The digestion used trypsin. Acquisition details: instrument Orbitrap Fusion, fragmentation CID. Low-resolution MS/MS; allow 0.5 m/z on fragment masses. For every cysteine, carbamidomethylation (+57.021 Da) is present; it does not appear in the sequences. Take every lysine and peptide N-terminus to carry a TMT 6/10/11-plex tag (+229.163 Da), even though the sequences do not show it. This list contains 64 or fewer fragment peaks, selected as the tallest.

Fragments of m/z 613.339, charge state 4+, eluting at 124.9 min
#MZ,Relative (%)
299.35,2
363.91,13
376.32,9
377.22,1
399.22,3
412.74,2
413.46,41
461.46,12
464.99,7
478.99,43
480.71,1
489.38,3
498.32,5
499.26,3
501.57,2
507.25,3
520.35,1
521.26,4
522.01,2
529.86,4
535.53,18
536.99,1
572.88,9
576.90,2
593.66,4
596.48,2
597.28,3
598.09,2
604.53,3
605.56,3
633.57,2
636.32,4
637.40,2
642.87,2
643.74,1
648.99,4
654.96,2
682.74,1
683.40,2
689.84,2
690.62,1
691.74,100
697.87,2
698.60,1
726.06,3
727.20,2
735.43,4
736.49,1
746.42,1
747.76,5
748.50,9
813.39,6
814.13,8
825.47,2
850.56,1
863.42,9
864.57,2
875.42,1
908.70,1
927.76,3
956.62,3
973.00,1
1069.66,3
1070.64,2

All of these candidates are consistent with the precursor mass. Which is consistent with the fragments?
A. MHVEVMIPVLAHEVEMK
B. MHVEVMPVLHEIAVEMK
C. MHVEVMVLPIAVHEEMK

MHVEVMIPVLAHEVEMK, listed as A. Matched b and y ions stand at 35 for A, 26 for B and 27 for C.

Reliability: high
Peak annotations: y10(2+) 691.74 | b6(2+) 478.99 | b5(2+) 413.46 | b7(2+) 535.53 | b4(2+) 363.91 | y10(3+) 461.46 | b13(3+) 572.88 | y13(2+) 863.42 | y1 376.32 | y12(2+) 813.39 | b2 498.32 | y3 636.32 | y4 735.43 | b7 1069.66 | y14(2+) 927.76 | y2 507.25 | b3 597.28 | b6 956.62 | y2-18 489.38 | b9(2+) 633.57 | b7+i 1070.64 | y3+i 637.40 | y1+i 377.22 | y4+i 736.49